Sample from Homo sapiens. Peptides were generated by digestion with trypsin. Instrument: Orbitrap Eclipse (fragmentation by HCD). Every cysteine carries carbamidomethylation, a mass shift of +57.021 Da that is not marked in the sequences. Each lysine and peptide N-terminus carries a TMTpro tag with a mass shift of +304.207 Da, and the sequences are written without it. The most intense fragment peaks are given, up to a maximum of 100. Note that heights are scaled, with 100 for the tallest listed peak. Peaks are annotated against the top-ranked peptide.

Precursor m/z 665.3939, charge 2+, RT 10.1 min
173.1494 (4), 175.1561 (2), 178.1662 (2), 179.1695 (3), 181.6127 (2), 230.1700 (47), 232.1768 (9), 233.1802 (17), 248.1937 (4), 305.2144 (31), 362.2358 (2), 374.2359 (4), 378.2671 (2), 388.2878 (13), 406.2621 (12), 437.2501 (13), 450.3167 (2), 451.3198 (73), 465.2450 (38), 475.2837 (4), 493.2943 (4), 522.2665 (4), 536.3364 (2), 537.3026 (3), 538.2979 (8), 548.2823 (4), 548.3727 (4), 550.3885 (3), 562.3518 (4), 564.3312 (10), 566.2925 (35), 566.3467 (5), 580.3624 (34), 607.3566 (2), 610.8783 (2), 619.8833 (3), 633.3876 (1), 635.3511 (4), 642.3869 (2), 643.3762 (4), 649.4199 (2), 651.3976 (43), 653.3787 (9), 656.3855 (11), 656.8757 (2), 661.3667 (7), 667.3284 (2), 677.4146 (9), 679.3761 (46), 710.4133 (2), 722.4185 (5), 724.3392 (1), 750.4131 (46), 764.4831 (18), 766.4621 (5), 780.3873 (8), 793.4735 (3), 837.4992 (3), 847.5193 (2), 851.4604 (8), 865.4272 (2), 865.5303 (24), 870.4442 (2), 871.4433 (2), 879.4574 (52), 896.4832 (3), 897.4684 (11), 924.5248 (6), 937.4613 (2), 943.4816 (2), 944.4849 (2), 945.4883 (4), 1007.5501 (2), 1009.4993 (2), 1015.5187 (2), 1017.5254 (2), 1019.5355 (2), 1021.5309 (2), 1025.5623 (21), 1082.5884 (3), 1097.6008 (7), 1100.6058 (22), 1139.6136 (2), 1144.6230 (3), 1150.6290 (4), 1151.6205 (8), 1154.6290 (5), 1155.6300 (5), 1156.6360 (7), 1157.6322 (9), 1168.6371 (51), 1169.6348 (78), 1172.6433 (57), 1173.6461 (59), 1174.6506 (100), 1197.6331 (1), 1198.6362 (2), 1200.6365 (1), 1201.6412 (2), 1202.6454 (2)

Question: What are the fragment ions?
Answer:
- 305.21: cleaved tag
- 378.27: a1
- 406.26: b1
- 451.32: y1
- 475.28: b2-H2O
- 493.29: b2
- 536.34: a3
- 564.33: b3
- 566.35: y2
- 649.42: a4
- 653.38: y3
- 656.39: precursor-H2O++
- 677.41: b4
- 766.46: y4
- 837.50: y5
- 924.52: y6

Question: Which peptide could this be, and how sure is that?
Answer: TSALSDK (very strong, 99%)

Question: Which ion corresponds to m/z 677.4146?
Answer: The peak at m/z 677.4146 comes from b4, that is, the first 4 residues (TSAL), charge 1+.

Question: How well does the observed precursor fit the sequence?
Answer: Error -4.8 ppm vs. calculated m/z 665.3971.